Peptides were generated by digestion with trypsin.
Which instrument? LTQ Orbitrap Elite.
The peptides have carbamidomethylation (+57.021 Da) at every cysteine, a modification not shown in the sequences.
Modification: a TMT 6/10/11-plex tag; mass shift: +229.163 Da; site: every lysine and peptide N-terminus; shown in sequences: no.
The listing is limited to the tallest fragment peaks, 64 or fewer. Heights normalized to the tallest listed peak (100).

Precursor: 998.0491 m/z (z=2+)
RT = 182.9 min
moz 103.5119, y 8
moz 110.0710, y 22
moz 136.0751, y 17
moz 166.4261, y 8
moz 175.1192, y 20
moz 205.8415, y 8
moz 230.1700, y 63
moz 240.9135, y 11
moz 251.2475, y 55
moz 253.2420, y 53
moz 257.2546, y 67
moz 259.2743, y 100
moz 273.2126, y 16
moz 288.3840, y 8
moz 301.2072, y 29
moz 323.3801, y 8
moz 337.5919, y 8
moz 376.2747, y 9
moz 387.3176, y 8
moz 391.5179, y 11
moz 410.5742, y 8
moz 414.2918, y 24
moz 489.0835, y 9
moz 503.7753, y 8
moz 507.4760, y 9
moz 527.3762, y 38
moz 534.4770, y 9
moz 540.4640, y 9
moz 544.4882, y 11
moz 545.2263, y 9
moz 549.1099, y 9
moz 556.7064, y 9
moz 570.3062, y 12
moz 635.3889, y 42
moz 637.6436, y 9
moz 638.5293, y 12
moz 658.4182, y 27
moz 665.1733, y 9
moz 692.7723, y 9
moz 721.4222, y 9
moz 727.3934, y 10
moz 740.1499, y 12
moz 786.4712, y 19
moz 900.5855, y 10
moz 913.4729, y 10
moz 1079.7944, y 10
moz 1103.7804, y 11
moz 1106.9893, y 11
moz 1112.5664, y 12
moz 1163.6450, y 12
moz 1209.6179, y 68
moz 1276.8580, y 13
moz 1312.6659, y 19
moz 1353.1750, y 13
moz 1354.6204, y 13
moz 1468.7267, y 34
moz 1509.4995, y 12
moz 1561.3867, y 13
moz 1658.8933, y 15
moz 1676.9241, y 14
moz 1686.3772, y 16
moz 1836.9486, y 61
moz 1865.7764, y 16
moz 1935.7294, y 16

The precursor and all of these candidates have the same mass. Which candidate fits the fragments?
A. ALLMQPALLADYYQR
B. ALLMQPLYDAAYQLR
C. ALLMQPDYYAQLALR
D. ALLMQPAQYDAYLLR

Candidate D, ALLMQPAQYDAYLLR.

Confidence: 0.99
Marked peaks:
* 136.0751 = immonium Y
* 175.1192 = y1
* 230.1700 = cleaved tag
* 273.2126 = a1
* 301.2072 = b1
* 414.2918 = b2
* 527.3762 = b3
* 635.3889 = y5
* 658.4182 = b4
* 786.4712 = b5
* 913.4729 = y7
* 1112.5664 = y9
* 1209.6179 = y10
* 1468.7267 = y12